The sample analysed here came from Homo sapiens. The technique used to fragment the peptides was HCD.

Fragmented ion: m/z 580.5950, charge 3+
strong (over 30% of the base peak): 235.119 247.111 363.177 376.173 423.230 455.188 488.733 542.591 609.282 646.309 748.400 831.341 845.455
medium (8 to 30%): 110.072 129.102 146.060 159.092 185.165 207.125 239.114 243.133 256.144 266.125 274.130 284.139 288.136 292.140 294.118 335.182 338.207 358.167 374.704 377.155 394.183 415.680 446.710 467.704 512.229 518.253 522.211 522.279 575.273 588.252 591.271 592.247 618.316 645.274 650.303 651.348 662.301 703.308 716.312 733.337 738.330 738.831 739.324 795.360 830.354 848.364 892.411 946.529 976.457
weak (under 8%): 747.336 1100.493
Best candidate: QQHPGGGADPWPHGAPM (99%)
Mods: none
Chemical formula: C76H106N24O22S
Calculated mass: 1738.7634 Da
Mass error: -0.1 ppm
Explained intensity: 67%
Bonds covered: 8 of 16
From protein: Uronyl 2-sulfotransferase (UST, Q9Y2C2)
Location: 5-21
Organism: Homo sapiens
Order not fixed by the main ion series: Q1-H3, P4-G7, H13-A15, P16-M17
Assignments: 247.11 -> y2, 363.18 -> int(QHP), 831.34 -> b9-NH3, 646.31 -> int(PWPHGA), 455.19 -> int(PGGGAD), 609.28 -> y6, 235.12 -> int(HP), 376.17 -> b3-H2O, 415.68 -> b9-H2O^2+, 645.27 -> b7-NH3, 830.35 -> b9-H2O, 394.18 -> b3, 892.41 -> y8, 716.31 -> b8-NH3, 159.09 -> immonium W, 446.71 -> y8^2+, 110.07 -> immonium H, 377.16 -> b3-NH3, 848.36 -> b9, 292.14 -> int(HPG), 284.14 -> int(PW), 256.14 -> int(PW-CO), 703.31 -> b14-NH3^2+, 738.83 -> b15-H2O^2+ iso1, 575.27 -> int(PWPHG), 733.34 -> b8, 239.11 -> b2-H2O, 512.23 -> y5, 266.13 -> int(QH), 662.30 -> b7, 588.25 -> b6-NH3, 795.36 -> y7, 358.17 -> b8-H2O^2+, 738.33 -> b15-H2O^2+, 207.13 -> int(HP-CO), 518.25 -> int(PWPH), 747.34 -> b15^2+